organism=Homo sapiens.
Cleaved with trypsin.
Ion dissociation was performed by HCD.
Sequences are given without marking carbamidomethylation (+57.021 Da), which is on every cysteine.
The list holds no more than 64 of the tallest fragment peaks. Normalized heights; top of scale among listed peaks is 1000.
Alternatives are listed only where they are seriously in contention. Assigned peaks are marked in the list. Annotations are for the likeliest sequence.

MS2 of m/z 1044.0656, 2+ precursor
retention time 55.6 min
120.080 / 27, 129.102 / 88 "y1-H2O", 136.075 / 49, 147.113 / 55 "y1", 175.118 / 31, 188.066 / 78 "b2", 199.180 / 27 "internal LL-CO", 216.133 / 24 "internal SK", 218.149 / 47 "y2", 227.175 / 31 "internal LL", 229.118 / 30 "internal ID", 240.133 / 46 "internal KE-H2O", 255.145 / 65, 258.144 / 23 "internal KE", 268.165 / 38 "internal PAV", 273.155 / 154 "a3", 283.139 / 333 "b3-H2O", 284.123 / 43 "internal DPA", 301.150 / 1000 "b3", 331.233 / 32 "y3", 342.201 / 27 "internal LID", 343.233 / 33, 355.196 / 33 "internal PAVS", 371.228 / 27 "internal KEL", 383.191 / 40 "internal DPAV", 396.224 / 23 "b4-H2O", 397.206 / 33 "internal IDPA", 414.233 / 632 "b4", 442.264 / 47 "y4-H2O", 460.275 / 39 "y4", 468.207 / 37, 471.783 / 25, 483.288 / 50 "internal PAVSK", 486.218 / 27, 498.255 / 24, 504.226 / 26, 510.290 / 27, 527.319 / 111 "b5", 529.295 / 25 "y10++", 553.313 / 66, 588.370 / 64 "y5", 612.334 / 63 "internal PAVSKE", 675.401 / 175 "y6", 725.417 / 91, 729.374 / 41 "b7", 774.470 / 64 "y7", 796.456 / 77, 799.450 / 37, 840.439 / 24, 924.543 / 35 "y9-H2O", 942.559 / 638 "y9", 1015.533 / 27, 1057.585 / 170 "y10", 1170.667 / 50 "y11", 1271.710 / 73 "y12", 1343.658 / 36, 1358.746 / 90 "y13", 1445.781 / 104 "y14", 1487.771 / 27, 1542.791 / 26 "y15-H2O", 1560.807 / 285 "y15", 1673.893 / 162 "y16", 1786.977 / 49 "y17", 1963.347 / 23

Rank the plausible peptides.
(carb)-GSLLIDSSTIDPAVSKELAK (99%)

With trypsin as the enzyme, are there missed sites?
The number of missed sites is 1: after K16.